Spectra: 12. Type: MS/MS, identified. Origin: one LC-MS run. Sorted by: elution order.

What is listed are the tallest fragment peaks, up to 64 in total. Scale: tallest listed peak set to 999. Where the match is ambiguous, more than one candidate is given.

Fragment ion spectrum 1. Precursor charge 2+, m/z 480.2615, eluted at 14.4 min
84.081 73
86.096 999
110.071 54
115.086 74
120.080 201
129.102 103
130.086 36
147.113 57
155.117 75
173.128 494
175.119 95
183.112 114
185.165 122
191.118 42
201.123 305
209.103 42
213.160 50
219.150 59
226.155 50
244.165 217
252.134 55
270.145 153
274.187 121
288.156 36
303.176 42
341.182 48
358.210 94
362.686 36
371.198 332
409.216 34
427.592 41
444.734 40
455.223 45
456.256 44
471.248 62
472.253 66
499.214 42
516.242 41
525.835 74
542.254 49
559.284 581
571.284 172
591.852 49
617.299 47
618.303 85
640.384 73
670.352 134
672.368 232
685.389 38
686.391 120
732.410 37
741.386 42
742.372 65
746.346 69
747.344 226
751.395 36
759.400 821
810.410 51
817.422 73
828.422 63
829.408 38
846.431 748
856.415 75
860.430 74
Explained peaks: {"86.096": "imm. L/I", "759.400": "y(7)", "846.431": "y(8)", "559.284": "y(5)", "173.128": "a(2)", "371.198": "y(7)-H2O 2+", "201.123": "b(2)", "672.368": "y(6)", "244.165": "y(2)", "270.145": "b(3)-H2O", "183.112": "b(2)-H2O", "129.102": "y(1)-H2O", "358.210": "y(3)", "84.081": "imm. K-NH3", "472.253": "y(4)", "742.372": "y(7)-NH3", "828.422": "y(8)-H2O", "147.113": "y(1)", "226.155": "y(2)-H2O", "542.254": "y(5)-NH3", "341.182": "y(3)-NH3", "455.223": "y(4)-NH3", "741.386": "y(7)-H2O", "829.408": "y(8)-NH3", "130.086": "y(1)-NH3", "288.156": "b(3)"}
Top hit: LSSLSNNPK (very high, 99%)
Modifications: none
Error: +0.1 ppm
Taxon: Toxoplasma gondii
Precursor neutral mass: 958.508 Da
Stretches of unproven order: none

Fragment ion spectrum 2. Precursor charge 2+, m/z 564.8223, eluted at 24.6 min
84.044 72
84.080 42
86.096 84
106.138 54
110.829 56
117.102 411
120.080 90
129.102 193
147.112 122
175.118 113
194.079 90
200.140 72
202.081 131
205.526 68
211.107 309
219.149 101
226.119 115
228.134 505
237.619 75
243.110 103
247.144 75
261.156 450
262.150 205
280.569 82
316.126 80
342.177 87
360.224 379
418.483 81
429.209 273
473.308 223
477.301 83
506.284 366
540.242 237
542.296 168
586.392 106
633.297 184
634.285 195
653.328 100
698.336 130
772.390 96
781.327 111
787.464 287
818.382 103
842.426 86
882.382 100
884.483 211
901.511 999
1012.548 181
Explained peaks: {"901.511": "y(8)", "228.134": "b(2)", "261.156": "y(2)", "360.224": "y(3)", "506.284": "y(9)-H2O 2+", "211.107": "b(2)-NH3", "787.464": "y(7)", "429.209": "b(4)", "473.308": "y(4)", "884.483": "y(8)-NH3", "129.102": "y(1)-H2O", "1012.548": "y(9)-NH3", "202.081": "internal-NS", "147.112": "y(1)", "586.392": "y(5)", "243.110": "internal-QN", "342.177": "b(3)", "86.096": "imm. L/I", "316.126": "internal-NSN", "84.044": "imm. Q-NH3", "200.140": "a(2)", "84.080": "imm. K-NH3"}
Top hit: VQNSNLLVNK (very high, 99%)
Modifications: none
Error: +0.2 ppm
Taxon: Toxoplasma gondii
Precursor neutral mass: 1127.630 Da
Stretches of unproven order: V1-Q2

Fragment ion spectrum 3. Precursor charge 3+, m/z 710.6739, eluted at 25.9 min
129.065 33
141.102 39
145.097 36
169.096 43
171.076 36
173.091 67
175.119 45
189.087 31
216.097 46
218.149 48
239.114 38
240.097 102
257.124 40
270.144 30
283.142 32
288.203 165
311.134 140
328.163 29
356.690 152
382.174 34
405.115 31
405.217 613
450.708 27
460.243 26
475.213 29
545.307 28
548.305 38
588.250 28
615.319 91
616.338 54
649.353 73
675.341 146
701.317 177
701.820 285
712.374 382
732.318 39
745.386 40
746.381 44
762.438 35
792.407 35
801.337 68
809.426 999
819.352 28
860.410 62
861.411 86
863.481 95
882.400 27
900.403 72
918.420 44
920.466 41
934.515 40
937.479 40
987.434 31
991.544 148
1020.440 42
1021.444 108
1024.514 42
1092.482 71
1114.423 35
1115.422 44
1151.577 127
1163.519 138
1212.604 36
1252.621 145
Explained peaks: {"809.426": "y(9)", "405.217": "y(9) 2+", "712.374": "y(8)", "356.690": "y(8) 2+", "615.319": "y(7)", "900.403": "b(10)-H2O", "801.337": "b(9)-H2O", "173.091": "b(2)", "216.097": "internal-SQ", "175.119": "y(1)", "918.420": "b(10)", "1024.514": "y(11)", "920.466": "y(10)-NH3", "257.124": "internal-QGA", "937.479": "y(10)", "732.318": "b(8)", "145.097": "a(2)", "171.076": "internal-ST-H2O", "1212.604": "y(13)", "792.407": "y(9)-NH3", "129.065": "internal-GA", "283.142": "internal-PGGA", "987.434": "b(11)-H2O", "189.087": "internal-ST", "475.213": "b(5)", "819.352": "b(9)", "460.243": "y(10)-H2O 2+"}
Top hit: TASSQGAESVSTSQPPGGAGPTR (very high, 99%)
Modifications: none
Error: +0.6 ppm
Taxon: Toxoplasma gondii
Precursor neutral mass: 2129.000 Da
Stretches of unproven order: T1-A2, S3-Q5, G6-E8, S11-T12, G17-T22
Probably co-isolated: APTC[+57.0215]GATITSSGVAK/2 at m/z 710.86, with b(2) 169.096, y(2) 218.149, b(3) 270.144, y(6) 548.305, y(7) 649.353, y(8) 762.438, y(9) 863.481, y(10) 934.515, y(11) 991.544, y(12) 1151.577, y(13) 1252.621

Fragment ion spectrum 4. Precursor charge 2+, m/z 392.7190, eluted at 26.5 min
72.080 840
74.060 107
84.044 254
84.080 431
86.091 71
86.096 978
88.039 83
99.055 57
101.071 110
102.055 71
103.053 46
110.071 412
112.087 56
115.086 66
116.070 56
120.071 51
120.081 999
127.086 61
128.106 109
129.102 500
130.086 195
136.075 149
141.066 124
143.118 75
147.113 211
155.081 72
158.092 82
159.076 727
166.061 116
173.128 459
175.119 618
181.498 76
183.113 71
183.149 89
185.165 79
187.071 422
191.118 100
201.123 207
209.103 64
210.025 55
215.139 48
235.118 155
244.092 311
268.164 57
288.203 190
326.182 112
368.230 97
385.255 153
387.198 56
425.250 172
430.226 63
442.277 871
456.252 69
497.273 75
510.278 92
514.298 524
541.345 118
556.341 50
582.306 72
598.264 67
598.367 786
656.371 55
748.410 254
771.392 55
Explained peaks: {"86.096": "imm. L/I", "442.277": "y(4)", "72.080": "imm. V", "598.367": "y(6)", "159.076": "a(2)", "175.119": "y(1)", "187.071": "b(2)", "244.092": "b(3)", "288.203": "y(2)", "425.250": "y(4)-NH3", "385.255": "y(3)", "541.345": "y(5)", "368.230": "y(3)-NH3", "88.039": "a(1)", "158.092": "y(1)-NH3", "155.081": "internal-GP", "127.086": "internal-GP-CO", "268.164": "internal-GPL", "112.087": "imm. R-NH3"}
Top hit: DAGVGPLR (very high, 99%)
Modifications: none
Error: -0.6 ppm
Taxon: Toxoplasma gondii
Precursor neutral mass: 783.423 Da
Stretches of unproven order: D1-A2

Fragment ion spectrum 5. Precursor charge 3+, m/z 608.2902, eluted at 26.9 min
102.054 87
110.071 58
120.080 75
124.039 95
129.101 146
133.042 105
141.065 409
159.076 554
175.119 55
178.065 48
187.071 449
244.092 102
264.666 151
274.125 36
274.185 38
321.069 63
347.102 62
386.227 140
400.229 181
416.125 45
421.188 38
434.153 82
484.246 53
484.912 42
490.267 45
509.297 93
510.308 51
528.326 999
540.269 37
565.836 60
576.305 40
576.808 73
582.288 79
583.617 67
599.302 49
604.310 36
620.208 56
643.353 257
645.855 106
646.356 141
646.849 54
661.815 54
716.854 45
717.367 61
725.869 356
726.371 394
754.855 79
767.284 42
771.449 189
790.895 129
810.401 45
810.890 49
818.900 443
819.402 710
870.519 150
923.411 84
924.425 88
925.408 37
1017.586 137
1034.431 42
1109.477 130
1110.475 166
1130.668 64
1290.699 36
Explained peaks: {"528.326": "y(4)", "819.402": "y(13) 2+ 13C", "159.076": "a(2)", "187.071": "b(2)", "818.900": "y(13) 2+", "726.371": "y(11) 2+ 13C", "725.869": "y(11) 2+", "643.353": "y(5)", "771.449": "y(6)", "264.666": "y(4) 2+", "870.519": "y(7)", "129.101": "y(1)-H2O", "646.356": "y(10) 2+ 13C", "386.227": "y(6) 2+", "1017.586": "y(8)", "645.855": "y(10) 2+", "133.042": "imm. C(cam)", "244.092": "b(3)", "509.297": "y(8) 2+", "102.054": "imm. E", "434.153": "internal-C[+57.0215]C[+57.0215]L", "120.080": "imm. F", "1130.668": "y(9)", "321.069": "internal-C[+57.0215]C[+57.0215]", "347.102": "internal-GEC[+57.0215]", "565.836": "y(9) 2+", "490.267": "internal-FVKD", "421.188": "internal-C[+57.0215]LF", "1290.699": "y(10)", "274.125": "internal-C[+57.0215]L"}
Top hit: GEGEC[+57.0215]C[+57.0215]LFVKDPQRK (very high, 99%)
Modifications: carbamidomethylation on C5 and carbamidomethylation on C6
Error: -0.8 ppm
Taxon: Toxoplasma gondii
Precursor neutral mass: 1821.849 Da
Stretches of unproven order: G1-E2, P12-K15

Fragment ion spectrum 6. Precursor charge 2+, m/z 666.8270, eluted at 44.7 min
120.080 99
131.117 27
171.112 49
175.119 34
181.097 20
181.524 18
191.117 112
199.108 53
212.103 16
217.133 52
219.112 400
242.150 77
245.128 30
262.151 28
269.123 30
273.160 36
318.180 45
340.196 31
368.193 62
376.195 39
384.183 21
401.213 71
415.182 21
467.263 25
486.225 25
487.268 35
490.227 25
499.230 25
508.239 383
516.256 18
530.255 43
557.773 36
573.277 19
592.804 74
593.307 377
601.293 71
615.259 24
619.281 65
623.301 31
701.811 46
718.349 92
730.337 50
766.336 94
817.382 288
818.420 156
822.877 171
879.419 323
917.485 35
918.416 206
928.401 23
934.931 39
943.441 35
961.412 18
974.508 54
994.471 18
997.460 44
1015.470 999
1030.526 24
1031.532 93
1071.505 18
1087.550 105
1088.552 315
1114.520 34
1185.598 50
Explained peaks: {"1015.470": "y(9)", "219.112": "b(2)", "508.239": "y(9) 2+", "918.416": "y(8)", "191.117": "a(2)", "120.080": "imm. F", "601.293": "y(5)", "401.213": "y(3)", "199.108": "internal-PT", "730.337": "y(6)", "171.112": "internal-AV", "318.180": "b(3)", "997.460": "y(9)-H2O", "530.255": "y(4)", "557.773": "y(10) 2+", "175.119": "y(1)", "499.230": "y(9)-H2O 2+", "615.259": "internal-PTSEAE", "384.183": "y(3)-NH3", "415.182": "internal-PTSE", "181.097": "internal-PT-H2O"}
Top hit: FAVPTSEAEPER (very high, 99%)
Modifications: none
Error: +2.8 ppm
Taxon: Toxoplasma gondii
Precursor neutral mass: 1331.639 Da
Stretches of unproven order: F1-A2, T5-S6, P10-E11
Probably co-isolated: FPGGGVVVNESGGR/2 at m/z 666.34, with b(2) 245.128, y(4) 376.195, y(6) 619.281, y(7) 718.349, y(11) 1030.526, y(12) 1087.550

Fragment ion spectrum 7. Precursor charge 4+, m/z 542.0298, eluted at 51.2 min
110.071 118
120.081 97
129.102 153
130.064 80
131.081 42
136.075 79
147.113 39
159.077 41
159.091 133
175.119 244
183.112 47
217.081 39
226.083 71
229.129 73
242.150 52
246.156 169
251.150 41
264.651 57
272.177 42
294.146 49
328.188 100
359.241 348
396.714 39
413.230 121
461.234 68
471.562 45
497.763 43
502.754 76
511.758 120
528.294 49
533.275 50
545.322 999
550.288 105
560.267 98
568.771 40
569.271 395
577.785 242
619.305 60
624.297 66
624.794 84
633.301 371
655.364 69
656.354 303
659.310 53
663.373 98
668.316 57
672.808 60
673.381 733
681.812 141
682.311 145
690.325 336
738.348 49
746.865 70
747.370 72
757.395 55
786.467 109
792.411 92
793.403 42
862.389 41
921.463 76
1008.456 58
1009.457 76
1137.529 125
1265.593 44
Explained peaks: {"545.322": "y(4)", "673.381": "y(5)", "569.271": "b(9) 2+", "633.301": "b(10) 2+", "359.241": "y(3)", "690.325": "b(11) 2+", "656.354": "y(5)-NH3", "175.119": "y(1)", "246.156": "y(2)", "682.311": "b(11)-NH3 2+ 13C", "681.812": "b(11)-NH3 2+", "159.091": "imm. W", "1137.529": "b(9)", "413.230": "b(3)", "511.758": "b(8) 2+", "110.071": "imm. H", "786.467": "y(6)", "550.288": "b(4)", "560.267": "b(9)-H2O 2+", "663.373": "b(5)", "120.081": "imm. F", "792.411": "b(6)", "624.794": "b(10)-NH3 2+", "921.463": "b(7)", "502.754": "b(8)-H2O 2+", "229.129": "y(2)-NH3", "747.370": "b(12) 2+ 13C", "746.865": "b(12) 2+", "461.234": "b(7) 2+", "624.297": "b(10)-H2O 2+", "264.651": "y(4)-NH3 2+", "242.150": "internal-LQ", "738.348": "b(12)-NH3 2+", "528.294": "y(4)-NH3", "1265.593": "b(10)", "251.150": "internal-HI", "396.714": "b(6) 2+", "217.081": "internal-TD"}
Top hit: KFHHIEETDQNLQWLAR (very high, 99%)
Modifications: none
Error: +4.0 ppm
Precursor neutral mass: 2164.090 Da
Stretches of unproven order: K1-H3

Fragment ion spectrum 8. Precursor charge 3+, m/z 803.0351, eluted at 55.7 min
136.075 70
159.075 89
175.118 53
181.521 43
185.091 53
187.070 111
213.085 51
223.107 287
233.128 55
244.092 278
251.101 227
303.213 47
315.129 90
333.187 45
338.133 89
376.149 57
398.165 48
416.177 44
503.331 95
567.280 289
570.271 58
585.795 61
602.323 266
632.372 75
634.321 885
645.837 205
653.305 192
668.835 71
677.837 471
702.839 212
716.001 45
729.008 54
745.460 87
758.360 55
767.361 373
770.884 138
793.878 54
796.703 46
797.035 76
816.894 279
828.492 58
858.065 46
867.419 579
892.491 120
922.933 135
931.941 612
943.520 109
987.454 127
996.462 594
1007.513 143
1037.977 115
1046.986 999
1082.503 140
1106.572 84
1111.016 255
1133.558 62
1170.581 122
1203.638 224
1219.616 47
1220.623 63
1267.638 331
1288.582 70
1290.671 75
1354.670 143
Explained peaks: {"1046.986": "y(19) 2+", "931.941": "y(17) 2+", "996.462": "y(18) 2+", "867.419": "y(16) 2+", "767.361": "y(14) 2+", "567.280": "y(10) 2+", "223.107": "y(4)-NH3 2+", "816.894": "y(15) 2+", "244.092": "b(3)", "1111.016": "y(21) 2+", "702.839": "y(13) 2+", "653.305": "y(12) 2+", "1082.503": "y(20) 2+", "922.933": "y(17)-H2O 2+", "987.454": "y(18)-H2O 2+", "1037.977": "y(19)-H2O 2+", "187.070": "b(2)", "315.129": "b(4)", "159.075": "a(2)", "797.035": "precursor-H2O 3+", "1288.582": "y(12)-NH3", "1133.558": "y(10)", "758.360": "y(14)-H2O 2+", "175.118": "y(1)", "398.165": "b(5)-H2O", "333.187": "y(3)", "416.177": "b(5)"}
Top hit: DAGATEETVEVGDSLEGREETGR (very high, 99%)
Modifications: none
Error: +2.2 ppm
Taxon: Toxoplasma gondii
Precursor neutral mass: 2406.083 Da
Stretches of unproven order: D1-A2, G12-D13, S14-E20, T21-G22

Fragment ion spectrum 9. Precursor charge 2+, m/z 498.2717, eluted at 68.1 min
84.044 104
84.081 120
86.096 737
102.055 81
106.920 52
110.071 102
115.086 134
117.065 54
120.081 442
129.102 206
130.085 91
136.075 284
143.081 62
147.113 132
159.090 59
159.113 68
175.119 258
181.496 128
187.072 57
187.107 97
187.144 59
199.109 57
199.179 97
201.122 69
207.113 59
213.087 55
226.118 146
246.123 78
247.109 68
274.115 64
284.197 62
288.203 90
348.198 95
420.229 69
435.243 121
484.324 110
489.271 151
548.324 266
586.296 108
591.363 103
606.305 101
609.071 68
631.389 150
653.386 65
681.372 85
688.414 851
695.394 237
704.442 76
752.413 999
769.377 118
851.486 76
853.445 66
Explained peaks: {"752.413": "y(6)", "688.414": "y(6)-CH4SO", "86.096": "imm. L/I", "120.081": "imm. F", "548.324": "y(4)", "175.119": "y(1)", "695.394": "y(5)", "489.271": "precursor-H2O 2+", "226.118": "b(3)-H2O", "435.243": "y(3)", "484.324": "y(4)-CH4SO", "187.107": "internal-SV", "348.198": "y(5) 2+", "288.203": "y(2)", "851.486": "y(7)", "159.113": "internal-SV-CO", "117.065": "a(2)"}
Top hit: GSVGFLM[+15.9949]LR (very high, 99%)
Modifications: oxidation on M7
Error: +1.9 ppm
Taxon: Toxoplasma gondii
Precursor neutral mass: 994.529 Da
Stretches of unproven order: G1-S2

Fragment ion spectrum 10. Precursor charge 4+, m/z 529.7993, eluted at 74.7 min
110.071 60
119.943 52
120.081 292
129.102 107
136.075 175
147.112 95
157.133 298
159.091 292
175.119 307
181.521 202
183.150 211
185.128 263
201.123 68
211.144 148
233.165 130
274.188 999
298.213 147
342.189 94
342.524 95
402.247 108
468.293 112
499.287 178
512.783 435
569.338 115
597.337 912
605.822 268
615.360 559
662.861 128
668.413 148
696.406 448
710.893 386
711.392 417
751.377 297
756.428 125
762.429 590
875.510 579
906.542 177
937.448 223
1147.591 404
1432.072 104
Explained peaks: {"274.188": "y(2)", "597.337": "b(5)", "696.406": "b(6)", "512.783": "y(9) 2+", "711.392": "y(12) 2+ 13C", "710.893": "y(12) 2+", "175.119": "y(1)", "159.091": "imm. W", "605.822": "y(10) 2+", "183.150": "internal-PL-CO", "906.542": "b(8)", "668.413": "a(6)", "211.144": "internal-PL", "569.338": "a(5)", "468.293": "b(4)", "342.524": "y(9) 3+ 13C", "342.189": "y(9) 3+"}
Top hit: RTPLEVPLWPTSRPPDVR (high, 90%)
Modifications: none
Error: +4.3 ppm
Taxon: Toxoplasma gondii
Precursor neutral mass: 2115.168 Da
Stretches of unproven order: R1-L4, P7-L8, P10-D16
Probably co-isolated: AILFNVINR/2 at m/z 530.32, with b(2) 185.128, b(3) 298.213, y(3) 402.247, y(5) 615.360, y(6) 762.429, y(7) 875.510

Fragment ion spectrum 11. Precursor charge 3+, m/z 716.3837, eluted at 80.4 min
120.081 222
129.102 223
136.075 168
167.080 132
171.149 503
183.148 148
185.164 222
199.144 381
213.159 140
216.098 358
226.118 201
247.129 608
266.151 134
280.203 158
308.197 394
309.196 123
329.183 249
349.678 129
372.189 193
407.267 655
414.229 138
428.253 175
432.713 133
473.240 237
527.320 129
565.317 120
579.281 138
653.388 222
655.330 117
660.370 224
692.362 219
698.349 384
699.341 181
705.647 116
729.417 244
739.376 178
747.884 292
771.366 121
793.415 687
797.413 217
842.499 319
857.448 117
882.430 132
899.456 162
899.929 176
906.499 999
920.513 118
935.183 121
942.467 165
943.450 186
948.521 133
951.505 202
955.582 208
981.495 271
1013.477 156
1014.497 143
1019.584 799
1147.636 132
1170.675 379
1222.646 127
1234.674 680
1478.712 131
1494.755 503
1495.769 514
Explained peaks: {"407.267": "internal-PPIV", "247.129": "y(2)", "1495.769": "b(15) 13C", "1494.755": "b(15)", "308.197": "internal-PPI", "698.349": "b(7)", "216.098": "a(3)", "747.884": "b(15) 2+", "981.495": "b(10)", "329.183": "internal-LQS", "473.240": "b(5)", "653.388": "y(6)", "372.189": "b(4)", "428.253": "internal-SVLQ", "432.713": "b(9)-H2O 2+", "882.430": "b(9)", "349.678": "b(7) 2+", "1222.646": "b(12)"}
Top hit: AGDKTPQPSVLQSANPPIVID (high, 90%)
Modifications: none
Error: +1.1 ppm
Taxon: Toxoplasma gondii
Precursor neutral mass: 2146.129 Da
Stretches of unproven order: A1-K4, P6-Q7, P8-S9, L11-Q12, S13-N15, P16-V19, I20-D21
Probably co-isolated: VVSQLLTLM[+15.9949]DGLK/2 at m/z 716.91, with b(2) 199.144, b(5) 527.320, y(5) 579.281, y(6) 692.362, y(7) 793.415, y(8) 906.499, y(9) 1019.584, y(10) 1147.636, y(11) 1234.674

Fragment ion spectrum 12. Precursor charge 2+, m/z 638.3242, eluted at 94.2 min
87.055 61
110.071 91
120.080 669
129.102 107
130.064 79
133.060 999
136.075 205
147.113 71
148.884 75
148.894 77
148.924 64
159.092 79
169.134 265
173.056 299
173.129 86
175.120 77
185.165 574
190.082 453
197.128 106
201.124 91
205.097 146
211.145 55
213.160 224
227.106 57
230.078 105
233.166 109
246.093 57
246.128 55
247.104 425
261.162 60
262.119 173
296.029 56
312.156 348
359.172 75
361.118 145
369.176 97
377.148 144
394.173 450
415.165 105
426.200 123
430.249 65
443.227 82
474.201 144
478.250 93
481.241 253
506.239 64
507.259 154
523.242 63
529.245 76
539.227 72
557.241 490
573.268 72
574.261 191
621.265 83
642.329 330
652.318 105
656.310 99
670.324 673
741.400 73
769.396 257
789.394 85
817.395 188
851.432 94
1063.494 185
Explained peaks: {"133.060": "y(1)", "120.080": "imm. F", "185.165": "a(2)", "557.241": "internal-PVDGGM", "190.082": "y(2)", "394.173": "y(4)", "247.104": "y(3)", "312.156": "internal-PVD", "173.056": "y(2)-NH3", "169.134": "internal-PV-CO", "769.396": "b(8)", "213.160": "b(2)", "1063.494": "y(11)", "262.119": "internal-FGG", "507.259": "y(5)", "205.097": "internal-FG", "361.118": "internal-DGGM", "377.148": "y(4)-NH3", "426.200": "internal-PVDGG", "233.166": "internal-LF-CO", "197.128": "internal-PV", "230.078": "y(3)-NH3", "369.176": "internal-PVDG", "621.265": "y(6)-NH3", "741.400": "a(8)", "87.055": "imm. N", "261.162": "internal-LF", "246.093": "internal-GGM", "211.145": "internal-IP"}
Top hit: VIPVDGGMLFGGN (very high, 99%)
Modifications: none
Error: +0.7 ppm
Taxon: Toxoplasma gondii
Precursor neutral mass: 1274.634 Da
Stretches of unproven order: V1-I2, P3-M8

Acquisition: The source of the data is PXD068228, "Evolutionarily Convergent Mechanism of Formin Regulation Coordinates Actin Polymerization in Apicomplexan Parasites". The biological source of the sample is Toxoplasma gondii ME49. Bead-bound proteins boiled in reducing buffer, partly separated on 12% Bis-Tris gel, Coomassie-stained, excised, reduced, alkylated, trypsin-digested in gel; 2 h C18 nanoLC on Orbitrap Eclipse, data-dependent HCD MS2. Sample conditions: strain: ME49; extract: in-gel tryptic digest. Enzymatic digestion was performed using trypsin. These spectra were measured on Orbitrap Eclipse.